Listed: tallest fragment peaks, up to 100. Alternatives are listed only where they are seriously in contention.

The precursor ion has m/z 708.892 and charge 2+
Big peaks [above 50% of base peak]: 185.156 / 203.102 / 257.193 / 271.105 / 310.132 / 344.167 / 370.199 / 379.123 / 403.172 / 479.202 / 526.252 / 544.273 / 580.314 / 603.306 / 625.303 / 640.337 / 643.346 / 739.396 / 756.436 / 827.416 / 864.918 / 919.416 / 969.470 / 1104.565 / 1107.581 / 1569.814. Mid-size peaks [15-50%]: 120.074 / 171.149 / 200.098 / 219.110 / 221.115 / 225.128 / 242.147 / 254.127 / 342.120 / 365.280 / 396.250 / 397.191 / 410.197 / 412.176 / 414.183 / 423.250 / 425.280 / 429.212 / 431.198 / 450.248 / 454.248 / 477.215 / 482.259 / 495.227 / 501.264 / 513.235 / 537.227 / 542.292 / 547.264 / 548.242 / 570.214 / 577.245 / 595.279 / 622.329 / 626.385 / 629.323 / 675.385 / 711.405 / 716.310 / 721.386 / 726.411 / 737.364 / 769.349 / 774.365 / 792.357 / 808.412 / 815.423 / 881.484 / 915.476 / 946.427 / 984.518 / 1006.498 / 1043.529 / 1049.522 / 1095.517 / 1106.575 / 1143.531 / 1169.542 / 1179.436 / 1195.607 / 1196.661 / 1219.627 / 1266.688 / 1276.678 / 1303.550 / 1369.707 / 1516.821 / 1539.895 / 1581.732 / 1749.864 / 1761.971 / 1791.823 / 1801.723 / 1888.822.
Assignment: LVSNSAALIQQATT
Probability: 90%
Mods: none | Elemental formula: C60H105N17O22 | Calculated mass: 1415.7620 Da | Matched intensity: 13% | Backbone bonds with an ion: 4 of 13 | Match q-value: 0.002 | Source protein: Large ribosomal subunit protein uL6 (RPL9, P32969) | Position in protein: 153-166 | Stretches of unproven order: L1-S5, I9-A12
Ion assignments:
m/z 203.10: y2-18
m/z 221.12: y2
m/z 403.17: y4-17
m/z 501.26: b5
m/z 643.35: b7
m/z 739.40: b8-17
m/z 756.44: b8
m/z 1107.58: b11-18
m/z 1196.66: b12

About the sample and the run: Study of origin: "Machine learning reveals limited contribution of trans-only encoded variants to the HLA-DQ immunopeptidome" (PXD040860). The specimen is from Homo sapiens. Peptides analyzed as is, no protease digest. Mass spectrometer: TripleTOF 5600.